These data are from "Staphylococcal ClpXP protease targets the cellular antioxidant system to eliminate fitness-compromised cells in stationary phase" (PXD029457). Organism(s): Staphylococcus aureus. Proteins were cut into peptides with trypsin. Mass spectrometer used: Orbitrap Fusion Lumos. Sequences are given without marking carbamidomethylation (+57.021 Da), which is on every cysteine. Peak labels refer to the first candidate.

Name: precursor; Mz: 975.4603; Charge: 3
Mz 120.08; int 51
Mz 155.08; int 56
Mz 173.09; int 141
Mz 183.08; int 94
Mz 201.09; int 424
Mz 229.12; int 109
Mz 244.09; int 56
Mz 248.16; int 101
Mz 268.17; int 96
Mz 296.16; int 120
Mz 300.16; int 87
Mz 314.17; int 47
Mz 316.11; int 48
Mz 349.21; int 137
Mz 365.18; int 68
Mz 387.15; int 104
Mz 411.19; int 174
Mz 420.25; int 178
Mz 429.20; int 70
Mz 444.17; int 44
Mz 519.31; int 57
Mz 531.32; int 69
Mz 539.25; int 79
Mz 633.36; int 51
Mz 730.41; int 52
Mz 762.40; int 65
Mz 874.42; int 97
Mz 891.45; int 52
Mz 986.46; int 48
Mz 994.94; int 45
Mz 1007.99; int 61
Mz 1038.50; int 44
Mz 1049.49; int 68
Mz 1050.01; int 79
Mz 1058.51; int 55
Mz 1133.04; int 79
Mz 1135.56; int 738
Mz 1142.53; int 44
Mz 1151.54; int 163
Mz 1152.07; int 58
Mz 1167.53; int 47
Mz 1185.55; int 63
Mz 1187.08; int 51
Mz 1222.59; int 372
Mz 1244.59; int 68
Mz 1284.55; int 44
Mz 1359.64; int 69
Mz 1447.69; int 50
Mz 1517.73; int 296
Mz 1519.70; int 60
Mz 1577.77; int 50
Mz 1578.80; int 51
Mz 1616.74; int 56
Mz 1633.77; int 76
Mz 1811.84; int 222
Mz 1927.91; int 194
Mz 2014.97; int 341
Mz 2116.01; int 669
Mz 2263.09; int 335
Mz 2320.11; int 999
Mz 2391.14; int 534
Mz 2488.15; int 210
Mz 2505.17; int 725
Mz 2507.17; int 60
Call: no reliable match
Measured neutral mass: 2923.359 Da